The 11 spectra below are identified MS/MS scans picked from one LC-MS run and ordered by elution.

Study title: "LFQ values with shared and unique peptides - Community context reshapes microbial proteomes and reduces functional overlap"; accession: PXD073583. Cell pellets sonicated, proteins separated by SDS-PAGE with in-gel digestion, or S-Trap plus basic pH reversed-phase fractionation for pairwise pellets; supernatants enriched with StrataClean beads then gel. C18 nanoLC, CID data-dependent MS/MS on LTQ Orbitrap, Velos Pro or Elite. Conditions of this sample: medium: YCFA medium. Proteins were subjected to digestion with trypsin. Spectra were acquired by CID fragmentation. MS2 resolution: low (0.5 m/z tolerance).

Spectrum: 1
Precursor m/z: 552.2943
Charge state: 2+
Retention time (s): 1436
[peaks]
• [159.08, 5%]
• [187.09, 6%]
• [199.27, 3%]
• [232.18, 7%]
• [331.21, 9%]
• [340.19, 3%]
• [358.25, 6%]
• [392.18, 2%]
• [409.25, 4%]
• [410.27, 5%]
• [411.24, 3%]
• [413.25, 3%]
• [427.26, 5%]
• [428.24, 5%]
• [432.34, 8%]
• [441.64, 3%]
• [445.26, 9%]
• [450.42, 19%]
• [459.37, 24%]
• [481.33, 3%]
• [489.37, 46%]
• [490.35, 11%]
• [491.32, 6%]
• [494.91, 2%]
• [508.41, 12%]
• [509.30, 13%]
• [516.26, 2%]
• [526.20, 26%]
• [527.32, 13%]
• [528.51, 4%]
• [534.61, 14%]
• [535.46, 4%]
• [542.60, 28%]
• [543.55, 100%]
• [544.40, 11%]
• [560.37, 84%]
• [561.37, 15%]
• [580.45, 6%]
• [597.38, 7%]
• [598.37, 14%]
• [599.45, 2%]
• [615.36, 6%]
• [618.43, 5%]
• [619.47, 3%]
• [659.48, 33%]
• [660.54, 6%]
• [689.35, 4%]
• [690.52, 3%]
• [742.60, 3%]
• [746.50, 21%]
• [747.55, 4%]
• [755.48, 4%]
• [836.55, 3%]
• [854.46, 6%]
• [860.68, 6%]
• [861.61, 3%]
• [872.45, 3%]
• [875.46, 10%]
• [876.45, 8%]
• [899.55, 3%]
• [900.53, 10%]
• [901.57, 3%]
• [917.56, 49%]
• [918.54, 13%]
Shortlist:
1) SVGNSVAGTVGR (confident, 99%)
Bond coverage: 9 of 11; Protein match: Helicase HerA-like C-terminal domain-containing protein (SAMN02745229_01983, A0A1M5Z3N8); Position in protein: 475-486
Identified fragments:
* 543.55 = precursor-H2O++
* 560.37 = y6
* 917.56 = y10
* 489.37 = y5
* 659.48 = y7
* 459.37 = y10++
* 746.50 = y8
* 450.42 = y10-H2O++
* 561.37 = y6 13C
* 598.37 = b7-NH3
* 918.54 = y10 13C
* 490.35 = y5 13C
* 900.53 = y10-NH3
* 331.21 = y3
* 445.26 = b5
* 432.34 = y4
* 232.18 = y2
* 597.38 = b7-H2O
* 860.68 = y9
* 615.36 = b7
* 358.25 = b4
* 660.54 = y7 13C
* 187.09 = b2
* 854.46 = b10-H2O
* 427.26 = b5-H2O
* 747.55 = y8 13C
* 755.48 = b9-H2O
* 872.45 = b10
* 899.55 = y10-H2O
* 340.19 = b4-H2O
* 861.61 = y9 13C
* 599.45 = b7-NH3 13C

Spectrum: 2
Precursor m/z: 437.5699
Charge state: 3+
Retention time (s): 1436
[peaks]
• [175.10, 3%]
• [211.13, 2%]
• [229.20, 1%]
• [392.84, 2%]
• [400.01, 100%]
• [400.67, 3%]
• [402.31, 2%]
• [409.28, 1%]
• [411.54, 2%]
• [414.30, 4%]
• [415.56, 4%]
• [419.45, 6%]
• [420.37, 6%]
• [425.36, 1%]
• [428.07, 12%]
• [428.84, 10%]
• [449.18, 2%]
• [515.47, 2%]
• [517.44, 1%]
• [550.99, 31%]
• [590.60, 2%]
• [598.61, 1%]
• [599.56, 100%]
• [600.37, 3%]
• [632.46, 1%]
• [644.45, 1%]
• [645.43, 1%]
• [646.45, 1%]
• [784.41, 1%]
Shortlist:
1) IPADKEGADIGPK (fairly confident, 90%)
Bond coverage: 4 of 12; Protein match: Phosphoglycerate kinase (pgk, A0A1M6EF15); Position in protein: 304-316
Identified fragments:
* 400.01 = y12+++
* 599.56 = y12++
* 550.99 = y11++
* 414.30 = y4
* 515.47 = y10++

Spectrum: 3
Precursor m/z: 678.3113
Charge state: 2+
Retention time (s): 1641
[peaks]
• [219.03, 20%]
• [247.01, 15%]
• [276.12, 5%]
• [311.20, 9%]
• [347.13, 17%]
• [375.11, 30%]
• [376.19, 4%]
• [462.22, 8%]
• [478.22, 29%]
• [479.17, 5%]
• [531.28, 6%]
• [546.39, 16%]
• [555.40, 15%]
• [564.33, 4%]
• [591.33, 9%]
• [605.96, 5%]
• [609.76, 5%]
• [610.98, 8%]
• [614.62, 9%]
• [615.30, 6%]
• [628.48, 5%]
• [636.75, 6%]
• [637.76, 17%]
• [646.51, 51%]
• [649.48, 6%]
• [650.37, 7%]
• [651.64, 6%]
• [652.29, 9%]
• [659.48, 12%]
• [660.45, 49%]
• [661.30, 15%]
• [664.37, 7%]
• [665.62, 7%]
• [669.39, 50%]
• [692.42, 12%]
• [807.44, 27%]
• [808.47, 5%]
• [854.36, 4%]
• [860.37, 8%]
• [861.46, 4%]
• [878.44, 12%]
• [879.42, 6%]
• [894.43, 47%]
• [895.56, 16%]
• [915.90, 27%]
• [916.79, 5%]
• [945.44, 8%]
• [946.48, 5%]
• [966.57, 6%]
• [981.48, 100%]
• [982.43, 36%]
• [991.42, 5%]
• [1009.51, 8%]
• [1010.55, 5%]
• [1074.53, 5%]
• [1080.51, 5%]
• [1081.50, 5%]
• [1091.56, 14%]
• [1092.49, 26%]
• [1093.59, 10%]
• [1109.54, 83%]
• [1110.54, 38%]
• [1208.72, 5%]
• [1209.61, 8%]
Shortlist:
1) M[+15.9949]VQSSDTIMAEK (confident, 99%)
Bond coverage: 11 of 11; Protein match: Uncharacterized conserved protein YaaN involved in tellurite resistance (SAMN02745229_02829, A0A1M5ZYL4); Position in protein: 258-269
Identified fragments:
* 981.48 = y9
* 1109.54 = y10
* 669.39 = precursor-H2O++
* 894.43 = y8
* 1110.54 = y10 13C
* 982.43 = y9 13C
* 375.11 = b3
* 478.22 = y4
* 807.44 = y7
* 1092.49 = y10-NH3
* 219.03 = a2
* 347.13 = y3 or a3
* 546.39 = y10-H2O++
* 895.56 = y8 13C
* 247.01 = b2
* 555.40 = y10++
* 1091.56 = y10-H2O
* 692.42 = y6
* 878.44 = b8
* 1093.59 = y10-NH3 13C
* 591.33 = y5
* 462.22 = b4
* 1209.61 = b11
* 1009.51 = b9
* 860.37 = b8-H2O
* 664.37 = b6
* 879.42 = b8 13C
* 531.28 = b5-H2O
* 808.47 = y7 13C
* 991.42 = b9-H2O
* 479.17 = y4 13C
* 276.12 = y2
* 1080.51 = b10
* 1208.72 = y11
* 1010.55 = b9 13C
* 376.19 = b3 13C

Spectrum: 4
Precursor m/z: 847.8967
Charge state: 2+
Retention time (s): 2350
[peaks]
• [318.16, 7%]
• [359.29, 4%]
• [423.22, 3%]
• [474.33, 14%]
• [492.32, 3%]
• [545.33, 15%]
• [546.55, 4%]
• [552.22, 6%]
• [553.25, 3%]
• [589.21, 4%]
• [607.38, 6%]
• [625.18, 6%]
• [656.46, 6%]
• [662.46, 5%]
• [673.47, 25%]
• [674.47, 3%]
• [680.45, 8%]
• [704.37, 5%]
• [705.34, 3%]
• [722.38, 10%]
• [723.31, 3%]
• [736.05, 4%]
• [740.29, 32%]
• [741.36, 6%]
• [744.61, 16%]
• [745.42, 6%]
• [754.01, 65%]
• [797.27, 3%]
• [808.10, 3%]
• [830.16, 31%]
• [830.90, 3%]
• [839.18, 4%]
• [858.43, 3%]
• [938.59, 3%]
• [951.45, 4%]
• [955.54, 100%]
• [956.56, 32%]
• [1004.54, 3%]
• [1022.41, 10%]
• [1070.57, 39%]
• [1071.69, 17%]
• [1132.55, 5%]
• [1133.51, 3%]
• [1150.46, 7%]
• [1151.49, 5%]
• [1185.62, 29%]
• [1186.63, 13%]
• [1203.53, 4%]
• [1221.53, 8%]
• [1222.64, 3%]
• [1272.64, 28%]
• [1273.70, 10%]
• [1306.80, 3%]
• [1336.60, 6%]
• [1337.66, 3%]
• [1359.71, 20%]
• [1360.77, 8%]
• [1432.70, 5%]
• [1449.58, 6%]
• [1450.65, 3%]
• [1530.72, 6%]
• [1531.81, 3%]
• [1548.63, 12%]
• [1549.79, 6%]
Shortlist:
1) TSFSSDDPNAQADIVK (confident, 99%)
Bond coverage: 14 of 15; Protein match: ATP-dependent Lon protease (SAMN02745229_04026, A0A1M6G4H5); Position in protein: 66-81
Identified fragments:
* 955.54 = y9
* 754.01 = y14++
* 1070.57 = y10
* 956.56 = y9 13C
* 740.29 = b7
* 1185.62 = y11
* 1272.64 = y12
* 673.47 = y6
* 1359.71 = y13
* 1071.69 = y10 13C
* 744.61 = y7
* 545.33 = y5
* 474.33 = y4
* 1186.63 = y11 13C
* 1548.63 = b15
* 1022.41 = b10
* 1273.70 = y12 13C
* 722.38 = b7-H2O
* 1221.53 = b12
* 1360.77 = y13 13C
* 680.45 = y13++
* 318.16 = b3-H2O
* 1150.46 = b11
* 745.42 = y7 13C
* 625.18 = b6
* 607.38 = b6-H2O
* 1549.79 = b15 13C
* 1449.58 = b14
* 1530.72 = b15-H2O
* 741.36 = b7 13C
* 1336.60 = b13
* 656.46 = y6-NH3
* 1432.70 = b14-NH3
* 1151.49 = b11 13C
* 1132.55 = b11-H2O
* 1203.53 = b12-H2O
* 359.29 = y3
* 951.45 = b9
* 858.43 = y8
* 674.47 = y6 13C
* 1004.54 = b10-H2O
* 1337.66 = b13 13C
* 492.32 = b5-H2O
* 938.59 = y9-NH3
* 1222.64 = b12 13C
* 423.22 = b4
* 1450.65 = b14 13C

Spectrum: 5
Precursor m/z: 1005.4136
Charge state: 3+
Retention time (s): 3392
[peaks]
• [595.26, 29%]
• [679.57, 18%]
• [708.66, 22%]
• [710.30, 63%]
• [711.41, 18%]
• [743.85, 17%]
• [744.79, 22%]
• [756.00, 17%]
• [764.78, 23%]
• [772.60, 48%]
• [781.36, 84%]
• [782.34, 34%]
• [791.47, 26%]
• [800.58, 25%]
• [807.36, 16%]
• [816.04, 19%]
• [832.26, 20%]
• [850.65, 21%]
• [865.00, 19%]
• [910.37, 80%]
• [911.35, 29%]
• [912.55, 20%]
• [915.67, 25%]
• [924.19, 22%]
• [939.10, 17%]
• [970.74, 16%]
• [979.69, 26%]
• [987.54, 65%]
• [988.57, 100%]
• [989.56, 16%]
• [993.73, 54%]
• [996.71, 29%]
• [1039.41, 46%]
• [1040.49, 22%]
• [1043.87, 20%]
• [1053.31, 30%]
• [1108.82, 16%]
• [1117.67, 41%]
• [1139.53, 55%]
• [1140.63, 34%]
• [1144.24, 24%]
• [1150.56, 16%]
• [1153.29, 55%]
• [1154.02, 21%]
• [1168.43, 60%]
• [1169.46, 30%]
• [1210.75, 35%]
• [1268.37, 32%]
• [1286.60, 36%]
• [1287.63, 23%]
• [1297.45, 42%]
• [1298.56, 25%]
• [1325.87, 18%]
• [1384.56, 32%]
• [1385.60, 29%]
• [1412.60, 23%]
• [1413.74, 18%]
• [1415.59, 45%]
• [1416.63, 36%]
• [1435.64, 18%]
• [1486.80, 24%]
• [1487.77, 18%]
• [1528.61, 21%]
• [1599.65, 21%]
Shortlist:
1) LLDSHISEDEFEAGSSEEEEADDDSMK (confident, 99%)
Bond coverage: 15 of 26; Protein match: ATP-dependent Lon protease (SAMN02745229_04026, A0A1M6G4H5); Position in protein: 141-167
Identified fragments:
* 988.57 = b18++
* 781.36 = y7
* 910.37 = y8
* 710.30 = y6
* 1168.43 = y10
* 1153.29 = b21++
* 1139.53 = b10
* 772.60 = b14++
* 1039.41 = y9
* 1415.59 = b12
* 1297.45 = y11
* 1117.67 = b20++
* 1286.60 = b11
* 1416.63 = b12 13C
* 1210.75 = b22++
* 782.34 = y7 13C
* 1140.63 = b10 13C
* 1384.56 = y12
* 1268.37 = b23++
* 1169.46 = y10 13C
* 1385.60 = y12 13C
* 911.35 = y8 13C
* 595.26 = y5
* 791.47 = y15-H2O++
* 800.58 = y15++
* 1298.56 = y11 13C
* 1486.80 = b13
* 1144.24 = b21-H2O++
* 764.78 = y14++
* 1287.63 = b11 13C
* 1040.49 = y9 13C
* 1599.65 = y15
* 1528.61 = y14
* 865.00 = y16++
* 816.04 = b15++
* 1487.77 = b13 13C
* 711.41 = y6 13C
* 1325.87 = b24++
* 743.85 = b13++

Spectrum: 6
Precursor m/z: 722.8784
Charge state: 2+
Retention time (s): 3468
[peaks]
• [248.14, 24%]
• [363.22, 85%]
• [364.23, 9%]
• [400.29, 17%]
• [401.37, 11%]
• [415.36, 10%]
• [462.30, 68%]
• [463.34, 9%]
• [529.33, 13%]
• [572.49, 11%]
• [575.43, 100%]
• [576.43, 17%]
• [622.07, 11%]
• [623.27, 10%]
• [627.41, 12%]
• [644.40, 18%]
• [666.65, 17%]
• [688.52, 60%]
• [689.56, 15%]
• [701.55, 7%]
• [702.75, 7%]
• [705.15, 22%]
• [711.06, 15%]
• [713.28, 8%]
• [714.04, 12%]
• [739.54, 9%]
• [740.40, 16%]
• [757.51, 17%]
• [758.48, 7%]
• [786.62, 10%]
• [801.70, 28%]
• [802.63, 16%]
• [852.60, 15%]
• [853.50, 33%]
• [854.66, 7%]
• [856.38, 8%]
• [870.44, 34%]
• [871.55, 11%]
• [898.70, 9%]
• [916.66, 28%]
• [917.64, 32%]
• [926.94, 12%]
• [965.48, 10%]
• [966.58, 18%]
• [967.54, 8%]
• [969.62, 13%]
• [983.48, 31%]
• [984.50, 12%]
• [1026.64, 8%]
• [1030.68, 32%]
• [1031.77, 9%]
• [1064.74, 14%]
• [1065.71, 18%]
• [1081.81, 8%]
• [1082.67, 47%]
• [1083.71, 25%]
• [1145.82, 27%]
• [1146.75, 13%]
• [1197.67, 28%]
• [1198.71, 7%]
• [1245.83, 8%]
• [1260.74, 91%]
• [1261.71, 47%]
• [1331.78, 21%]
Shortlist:
1) IADDNDLLLVDTK (confident, 99%)
Bond coverage: 11 of 12; Protein match: Helicase HerA-like C-terminal domain-containing protein (SAMN02745229_01983, A0A1M5Z3N8); Position in protein: 142-154
Identified fragments:
* 575.43 = y5
* 1260.74 = y11
* 363.22 = y3
* 462.30 = y4
* 688.52 = y6
* 1082.67 = b10
* 1261.71 = y11 13C
* 870.44 = b8
* 853.50 = b8-NH3
* 1030.68 = y9
* 983.48 = b9
* 916.66 = y8
* 1197.67 = b11
* 801.70 = y7
* 1145.82 = y10
* 1083.71 = b10 13C
* 248.14 = y2
* 1331.78 = y12
* 966.58 = b9-NH3
* 644.40 = b6
* 1065.71 = b10-NH3
* 576.43 = y5 13C
* 666.65 = y12++
* 757.51 = b7
* 802.63 = y7 13C
* 740.40 = b7-NH3
* 689.56 = y6 13C
* 1064.74 = b10-H2O
* 529.33 = b5
* 1146.75 = y10 13C
* 627.41 = b6-NH3
* 984.50 = b9 13C
* 714.04 = precursor-H2O++
* 871.55 = b8 13C
* 415.36 = b4
* 1031.77 = y9 13C
* 463.34 = y4 13C
* 364.23 = y3 13C
* 967.54 = b9-NH3 13C
* 1198.71 = b11 13C
* 758.48 = b7 13C
* 854.66 = b8-NH3 13C

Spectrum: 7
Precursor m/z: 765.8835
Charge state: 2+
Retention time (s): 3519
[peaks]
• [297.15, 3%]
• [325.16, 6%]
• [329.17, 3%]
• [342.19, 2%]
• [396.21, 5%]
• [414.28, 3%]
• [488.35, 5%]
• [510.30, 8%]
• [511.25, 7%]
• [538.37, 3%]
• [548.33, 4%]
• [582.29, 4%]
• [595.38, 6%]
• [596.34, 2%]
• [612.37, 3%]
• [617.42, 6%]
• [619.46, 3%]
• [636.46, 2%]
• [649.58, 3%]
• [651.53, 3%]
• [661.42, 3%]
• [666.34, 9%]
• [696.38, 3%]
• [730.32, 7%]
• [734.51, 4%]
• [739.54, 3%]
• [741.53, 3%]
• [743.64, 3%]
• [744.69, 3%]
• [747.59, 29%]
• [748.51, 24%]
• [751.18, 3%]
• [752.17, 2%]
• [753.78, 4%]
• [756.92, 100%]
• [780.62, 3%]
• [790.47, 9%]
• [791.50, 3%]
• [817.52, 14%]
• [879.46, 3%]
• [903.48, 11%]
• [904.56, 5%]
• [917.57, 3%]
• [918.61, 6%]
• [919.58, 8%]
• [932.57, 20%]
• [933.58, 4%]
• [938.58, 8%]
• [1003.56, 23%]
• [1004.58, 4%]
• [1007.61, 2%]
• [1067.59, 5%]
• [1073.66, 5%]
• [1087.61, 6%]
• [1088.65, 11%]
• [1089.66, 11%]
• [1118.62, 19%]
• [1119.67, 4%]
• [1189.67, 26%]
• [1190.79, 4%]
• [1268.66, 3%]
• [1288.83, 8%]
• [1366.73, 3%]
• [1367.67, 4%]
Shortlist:
1) QNVADADSLEELVK (confident, 99%)
Bond coverage: 8 of 13; Protein match: Methyl-accepting chemotaxis protein (SAMN02745229_04120, A0A1M6GPJ3); Position in protein: 414-427
Identified fragments:
* 756.92 = precursor-H2O++
* 1189.67 = y11
* 1003.56 = y9
* 932.57 = y8
* 1118.62 = y10
* 817.52 = y7
* 510.30 = b5-H2O
* 1288.83 = y12
* 595.38 = y11++
* 617.42 = y5
* 325.16 = b3-NH3
* 488.35 = y4
* 396.21 = b4-NH3
* 1367.67 = b13-NH3
* 1119.67 = y10 13C
* 582.29 = b6-NH3
* 1190.79 = y11 13C
* 1004.58 = y9 13C
* 933.58 = y8 13C
* 696.38 = b7-H2O
* 1268.66 = b12-NH3
* 1366.73 = b13-H2O
* 342.19 = b3

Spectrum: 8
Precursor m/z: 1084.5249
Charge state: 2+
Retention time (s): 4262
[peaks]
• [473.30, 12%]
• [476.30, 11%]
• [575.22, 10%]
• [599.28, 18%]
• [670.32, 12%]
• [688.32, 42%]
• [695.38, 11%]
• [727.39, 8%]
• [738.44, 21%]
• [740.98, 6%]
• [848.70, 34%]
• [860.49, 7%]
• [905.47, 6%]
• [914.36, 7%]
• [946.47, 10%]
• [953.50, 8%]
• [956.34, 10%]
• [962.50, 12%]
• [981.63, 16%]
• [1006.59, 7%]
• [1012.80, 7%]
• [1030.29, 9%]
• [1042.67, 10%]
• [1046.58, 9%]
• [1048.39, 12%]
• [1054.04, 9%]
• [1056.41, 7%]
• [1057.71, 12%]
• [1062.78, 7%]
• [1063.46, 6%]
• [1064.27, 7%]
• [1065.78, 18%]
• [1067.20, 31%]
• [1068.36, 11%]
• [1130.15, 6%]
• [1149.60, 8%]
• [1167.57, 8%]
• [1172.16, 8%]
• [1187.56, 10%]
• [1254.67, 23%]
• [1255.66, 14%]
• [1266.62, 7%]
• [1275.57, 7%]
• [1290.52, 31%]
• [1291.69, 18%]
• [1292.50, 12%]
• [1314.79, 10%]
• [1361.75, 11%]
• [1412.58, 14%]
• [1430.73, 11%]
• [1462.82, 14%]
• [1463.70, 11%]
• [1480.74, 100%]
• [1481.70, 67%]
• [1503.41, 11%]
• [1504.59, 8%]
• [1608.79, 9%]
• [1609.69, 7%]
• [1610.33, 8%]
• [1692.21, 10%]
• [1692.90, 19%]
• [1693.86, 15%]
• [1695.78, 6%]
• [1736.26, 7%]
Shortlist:
1) [-17.0265]-QFTISGAPESGEGSVYVSEIK (fairly confident, 90%)
Bond coverage: 8 of 20; Protein match: ABC-type glycerol-3-phosphate transport system, substrate-binding protein (SAMN02745229_00490, A0A1M5T5D0); Position in protein: 99-119
Identified fragments:
* 1480.74 = y14
* 1481.70 = y14 13C
* 688.32 = b7
* 848.70 = y17++
* 1254.67 = y12
* 738.44 = y6
* 1692.90 = b17
* 599.28 = b6-H2O
* 981.63 = y9
* 1693.86 = b17 13C
* 1462.82 = y14-H2O
* 1255.66 = y12 13C
* 1412.58 = b15-H2O
* 670.32 = b7-H2O
* 473.30 = b4
* 1430.73 = b15
* 476.30 = y4
* 1187.56 = b12
* 946.47 = y19-H2O++
* 1608.79 = y16
* 1167.57 = y11
* 1149.60 = y11-H2O
* 1609.69 = y16 13C
* 914.36 = b9
* 1695.78 = y17
* 740.98 = y14++

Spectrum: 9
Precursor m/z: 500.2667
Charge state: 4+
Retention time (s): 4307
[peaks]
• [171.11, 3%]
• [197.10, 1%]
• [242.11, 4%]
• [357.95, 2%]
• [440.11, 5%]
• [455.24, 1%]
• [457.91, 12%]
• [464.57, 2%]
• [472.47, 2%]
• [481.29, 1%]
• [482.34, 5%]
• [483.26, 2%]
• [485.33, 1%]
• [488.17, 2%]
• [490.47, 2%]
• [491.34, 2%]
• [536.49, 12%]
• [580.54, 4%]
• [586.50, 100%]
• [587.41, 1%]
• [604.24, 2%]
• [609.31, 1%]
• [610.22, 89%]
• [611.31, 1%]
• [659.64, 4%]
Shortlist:
1) GLAPDGGLFVPDHIPHLDK (fairly confident, 90%)
Bond coverage: 4 of 18; Protein match: Threonine synthase (SAMN02745229_03734, A0A1M6EI46); Position in protein: 25-43
Identified fragments:
* 610.22 = y17+++
* 536.49 = y9++
* 440.11 = y11+++
* 659.64 = y11++
* 242.11 = b3
* 171.11 = b2

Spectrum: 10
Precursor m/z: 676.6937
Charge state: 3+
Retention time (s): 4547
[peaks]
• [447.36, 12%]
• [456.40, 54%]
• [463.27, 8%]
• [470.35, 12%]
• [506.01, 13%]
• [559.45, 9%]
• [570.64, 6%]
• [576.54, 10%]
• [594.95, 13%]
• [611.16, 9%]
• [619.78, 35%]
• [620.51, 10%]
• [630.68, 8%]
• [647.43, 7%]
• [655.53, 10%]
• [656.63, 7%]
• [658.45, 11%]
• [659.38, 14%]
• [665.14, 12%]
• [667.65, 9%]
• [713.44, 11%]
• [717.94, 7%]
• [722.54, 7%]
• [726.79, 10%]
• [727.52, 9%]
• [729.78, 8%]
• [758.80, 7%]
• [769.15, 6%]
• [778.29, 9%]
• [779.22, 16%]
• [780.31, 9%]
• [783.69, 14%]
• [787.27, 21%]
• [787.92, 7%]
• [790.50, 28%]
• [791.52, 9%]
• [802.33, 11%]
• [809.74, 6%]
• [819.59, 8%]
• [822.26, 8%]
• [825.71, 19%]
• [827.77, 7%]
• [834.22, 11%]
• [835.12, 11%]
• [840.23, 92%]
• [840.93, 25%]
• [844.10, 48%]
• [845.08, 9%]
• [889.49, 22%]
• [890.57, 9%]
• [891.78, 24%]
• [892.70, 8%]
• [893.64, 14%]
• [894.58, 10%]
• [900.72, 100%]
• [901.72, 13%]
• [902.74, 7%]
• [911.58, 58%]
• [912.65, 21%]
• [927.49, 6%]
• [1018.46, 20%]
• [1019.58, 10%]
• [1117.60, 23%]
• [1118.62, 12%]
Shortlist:
1) DIYALDVVEVPTNEPVVR (confident, 99%)
Bond coverage: 9 of 17; Protein match: Protein translocase subunit SecA (secA, A0A1M5ZS08); Position in protein: 403-420
Identified fragments:
* 900.72 = y16++
* 911.58 = y8
* 456.40 = y8++
* 619.78 = y11++
* 790.50 = b7
* 1117.60 = b10
* 889.49 = b8
* 912.65 = y8 13C
* 1018.46 = b9
* 783.69 = y14++
* 506.01 = y9++
* 470.35 = y4
* 1118.62 = b10 13C
* 713.44 = y6
* 658.45 = b12++
* 1019.58 = b9 13C
* 791.52 = b7 13C
* 559.45 = b10++
* 890.57 = b8 13C
* 463.27 = b4
* 717.94 = y13-H2O++
* 927.49 = b17++
* 570.64 = y10++

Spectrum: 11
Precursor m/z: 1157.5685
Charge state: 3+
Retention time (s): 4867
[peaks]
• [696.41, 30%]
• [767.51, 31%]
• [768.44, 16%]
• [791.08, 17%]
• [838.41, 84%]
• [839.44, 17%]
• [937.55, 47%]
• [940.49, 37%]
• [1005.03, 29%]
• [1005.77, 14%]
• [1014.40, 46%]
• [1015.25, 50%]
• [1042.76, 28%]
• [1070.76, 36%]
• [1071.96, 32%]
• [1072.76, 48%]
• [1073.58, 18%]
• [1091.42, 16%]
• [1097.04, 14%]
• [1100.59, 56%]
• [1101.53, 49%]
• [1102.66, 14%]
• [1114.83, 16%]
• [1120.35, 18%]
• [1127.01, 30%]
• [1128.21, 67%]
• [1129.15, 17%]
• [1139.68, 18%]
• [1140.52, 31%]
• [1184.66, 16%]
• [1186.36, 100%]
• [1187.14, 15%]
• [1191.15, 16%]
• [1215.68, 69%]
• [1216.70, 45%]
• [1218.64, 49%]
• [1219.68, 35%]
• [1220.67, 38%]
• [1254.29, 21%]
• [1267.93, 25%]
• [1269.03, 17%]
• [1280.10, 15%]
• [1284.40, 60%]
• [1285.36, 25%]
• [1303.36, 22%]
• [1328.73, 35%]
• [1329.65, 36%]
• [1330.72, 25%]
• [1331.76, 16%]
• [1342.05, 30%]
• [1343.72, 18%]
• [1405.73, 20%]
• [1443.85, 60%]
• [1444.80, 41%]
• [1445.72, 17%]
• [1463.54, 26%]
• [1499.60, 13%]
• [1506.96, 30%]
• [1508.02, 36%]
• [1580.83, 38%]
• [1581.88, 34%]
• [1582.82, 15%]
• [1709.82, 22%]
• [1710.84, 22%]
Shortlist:
1) [-17.0265]-QAYLSDQDKADLLFGIEHDIDYVAASFVSTR (confident, 99%)
Bond coverage: 21 of 30; Protein match: Pyruvate kinase (SAMN02745229_03024, A0A1M6ASV9); Position in protein: 165-195
Identified fragments:
* 1186.36 = b21++
* 838.41 = y8
* 1215.68 = y11
* 1443.85 = y13
* 1284.40 = y23++
* 1100.59 = y10
* 1218.64 = b11
* 1101.53 = y10 13C
* 937.55 = y9
* 1014.40 = y18++ or b18++
* 1216.70 = y11 13C
* 1580.83 = y14
* 940.49 = y17++
* 1329.65 = y12 13C
* 1070.76 = y19++
* 1219.68 = b11 13C
* 1328.73 = y12
* 1581.88 = y14 13C
* 767.51 = y7
* 1506.96 = y27++
* 1342.05 = y24++
* 696.41 = y6
* 1127.01 = y20++
* 1005.03 = y18-H2O++ or y27+++
* 1042.76 = y28+++
* 1463.54 = y26++
* 1267.93 = b22++
* 1710.84 = y15 13C
* 1709.82 = y15
* 1405.73 = y25++
* 1343.72 = b24-H2O++
* 839.44 = y8 13C
* 791.08 = y14++ or b21+++
* 1184.66 = y21++
* 768.44 = y7 13C
* 1097.04 = y29+++
* 1005.77 = b18-H2O++ or y18-NH3++